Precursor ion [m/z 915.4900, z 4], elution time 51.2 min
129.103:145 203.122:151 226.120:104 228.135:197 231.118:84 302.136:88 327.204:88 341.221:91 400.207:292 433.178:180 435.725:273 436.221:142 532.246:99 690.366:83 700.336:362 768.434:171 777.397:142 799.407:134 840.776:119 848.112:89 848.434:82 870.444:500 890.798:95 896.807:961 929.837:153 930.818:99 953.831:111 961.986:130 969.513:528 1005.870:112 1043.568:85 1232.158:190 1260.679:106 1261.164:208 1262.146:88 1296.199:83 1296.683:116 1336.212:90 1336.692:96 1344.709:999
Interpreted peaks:
129.103 y1-18
203.122 a2
226.120 internal PAG
228.135 internal GVA
231.118 b2
302.136 internal VSD
327.204 internal TKP
341.221 internal LGVA
433.178 b4
532.246 b5
840.776 y22^3
896.807 y24^3
929.837 y25^3
961.986 y16^2
1232.158 y21^2
1260.679 y22^2
1296.199 y23^2
1336.212 y24-17^2
1344.709 y24^2
Call: MVSDVLGVAVPAGPLTTKPDYAGHQLQQIMEHKK (probable, 90%)
PTMs: none
Molecular formula: C162H264N44O48S2
Calculated monoisotopic mass: 3657.9011 Da
Error: +8.1 ppm
Protein: Snurportin-1 (SNUPN, O95149)
Protein positions: 281-314
Precursor neutral mass: 3657.931 Da
Order not fixed by the main ion series: M1-V2, S3-D4, L6-A9, P14-K18, P19-K34

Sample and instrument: The analysed material came from Homo sapiens. Fragment ions were generated by HCD.